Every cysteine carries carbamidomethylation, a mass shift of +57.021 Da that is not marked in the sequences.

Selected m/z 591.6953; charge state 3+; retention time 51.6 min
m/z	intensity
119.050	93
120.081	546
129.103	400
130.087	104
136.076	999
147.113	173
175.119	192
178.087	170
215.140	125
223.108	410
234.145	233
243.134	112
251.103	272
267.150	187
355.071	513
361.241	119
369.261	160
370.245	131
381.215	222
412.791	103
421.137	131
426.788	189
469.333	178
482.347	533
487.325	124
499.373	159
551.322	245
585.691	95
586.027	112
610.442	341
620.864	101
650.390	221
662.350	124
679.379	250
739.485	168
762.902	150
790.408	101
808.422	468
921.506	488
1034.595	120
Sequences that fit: {"RVLLKEILEQGLFSK": 0.99}
Modified residues: none | Chemical formula: C82H141N21O22 | Theoretical neutral mass: 1772.0560 Da | Explained intensity: 58% | Cleavages seen: 11 of 14 | Order not shown by the fragments: R1-L3, G11-L12
What each peak is: [(120.081, "imm(F)"), (129.103, "y1-H2O"), (130.087, "y1-NH3"), (147.113, "y1"), (215.140, "internal-EI-CO"), (234.145, "y2"), (243.134, "internal-EI"), (361.241, "b6-H2O(2+)"), (369.261, "b3"), (370.245, "b6(2+)"), (381.215, "y3"), (426.788, "b7(2+)"), (482.347, "b4"), (551.322, "y5"), (585.691, "precursor-H2O(3+)"), (586.027, "precursor-H2O(3+)+i"), (610.442, "b5"), (662.350, "y6-NH3"), (679.379, "y6"), (739.485, "b6"), (790.408, "y7-H2O"), (808.422, "y7"), (921.506, "y8"), (1034.595, "y9")]

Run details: This one is from Homo sapiens. Ions fragmented via HCD.